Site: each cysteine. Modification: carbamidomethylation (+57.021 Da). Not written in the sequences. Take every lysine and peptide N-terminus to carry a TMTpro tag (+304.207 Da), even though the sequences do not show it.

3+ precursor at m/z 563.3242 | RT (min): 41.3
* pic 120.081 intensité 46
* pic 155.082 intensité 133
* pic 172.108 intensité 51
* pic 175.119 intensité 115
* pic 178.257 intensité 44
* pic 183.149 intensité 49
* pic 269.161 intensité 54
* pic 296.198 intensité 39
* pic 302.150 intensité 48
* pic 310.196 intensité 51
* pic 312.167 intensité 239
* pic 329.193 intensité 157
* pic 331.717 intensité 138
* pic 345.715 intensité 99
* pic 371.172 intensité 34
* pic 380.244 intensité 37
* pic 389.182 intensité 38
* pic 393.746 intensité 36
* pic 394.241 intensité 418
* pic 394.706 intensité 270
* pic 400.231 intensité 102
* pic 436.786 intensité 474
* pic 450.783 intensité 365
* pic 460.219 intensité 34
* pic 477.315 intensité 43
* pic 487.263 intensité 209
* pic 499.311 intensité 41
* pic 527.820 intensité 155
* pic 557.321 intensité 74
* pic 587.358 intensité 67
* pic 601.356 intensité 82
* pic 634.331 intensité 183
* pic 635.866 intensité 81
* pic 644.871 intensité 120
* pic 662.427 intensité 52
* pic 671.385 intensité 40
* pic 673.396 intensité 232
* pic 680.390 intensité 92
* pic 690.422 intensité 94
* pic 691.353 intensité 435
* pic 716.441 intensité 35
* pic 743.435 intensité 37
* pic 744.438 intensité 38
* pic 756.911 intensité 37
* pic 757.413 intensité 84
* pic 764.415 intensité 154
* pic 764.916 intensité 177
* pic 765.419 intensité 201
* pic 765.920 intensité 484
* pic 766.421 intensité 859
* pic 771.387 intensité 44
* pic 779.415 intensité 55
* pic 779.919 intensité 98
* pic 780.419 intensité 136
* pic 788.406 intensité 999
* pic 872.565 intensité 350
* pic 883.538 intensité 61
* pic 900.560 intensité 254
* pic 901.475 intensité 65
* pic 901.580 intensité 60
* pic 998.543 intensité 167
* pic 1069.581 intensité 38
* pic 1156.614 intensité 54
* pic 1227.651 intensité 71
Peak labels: 175.12 -> y1, 329.19 -> y3, 400.23 -> y4, 487.26 -> y5, 634.33 -> y6, 691.35 -> y7, 788.41 -> y8, 394.71 -> y8²⁺, 998.54 -> y10, 1069.58 -> y11, 1156.61 -> y12, 1227.65 -> y13, 310.20 -> b3²⁺, 690.42 -> b4, 345.72 -> b4²⁺, 394.24 -> b5²⁺, 900.56 -> b6, 450.78 -> b6²⁺, 499.31 -> b7²⁺, 527.82 -> b8²⁺, 601.36 -> b9²⁺, 644.87 -> b10²⁺, 680.39 -> b11²⁺, 312.17 -> y3-NH3, 673.40 -> b4-NH3, 883.54 -> b6-NH3, 635.87 -> b10-H2O²⁺, 671.39 -> b11-H2O²⁺, 662.43 -> a4, 872.57 -> a6, 557.32 -> precursor-H2O³⁺, 155.08 -> int. PG, 302.15 -> int. PGF, 389.18 -> int. PGFS, 460.22 -> int. PGFSA, 120.08 -> Imm-F
Ranking: {"RASAPLPGFSAPGR": "99%"}
PTMs: only the fixed ones
Elemental formula: C69[13C]7H123N21[15N]2O20
Calculated mass: 1686.9490 Da
Explained intensity: 62%
Bonds covered: 12 of 13
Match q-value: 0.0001
Protein's organism: Mus musculus
Residues the ladder does not order: P12-G13

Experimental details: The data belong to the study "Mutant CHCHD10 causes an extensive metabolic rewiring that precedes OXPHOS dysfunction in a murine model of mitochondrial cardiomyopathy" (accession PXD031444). Material from Mus musculus was analysed. Conditions of this sample: material: heart. The digesting enzyme was trypsin. MS instrument: Orbitrap Fusion Lumos | fragmentation: HCD.